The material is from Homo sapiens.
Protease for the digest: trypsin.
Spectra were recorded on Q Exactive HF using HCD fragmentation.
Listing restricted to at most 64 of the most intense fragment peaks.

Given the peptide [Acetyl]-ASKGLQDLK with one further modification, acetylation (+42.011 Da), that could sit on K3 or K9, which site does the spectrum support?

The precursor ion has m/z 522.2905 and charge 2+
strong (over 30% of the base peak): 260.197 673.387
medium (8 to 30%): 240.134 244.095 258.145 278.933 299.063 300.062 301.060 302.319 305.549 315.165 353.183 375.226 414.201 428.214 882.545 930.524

Localization to K3 is in line with y2 at 260.197, y3 at 375.226 and y6 at 673.387; localization to K9 is not. With the modification at K3, the peptide reads [Acetyl]-ASK[Acetyl]GLQDLK.

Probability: 99%
Peak identities:
260.197,y2
375.226,y3
673.387,y6
930.524,y8
428.214,b4
353.183,b3-18
240.134,internal SK[Acetyl]-18
244.095,internal QD
258.145,internal SK[Acetyl]
315.165,internal SK[Acetyl]G
414.201,internal GLQD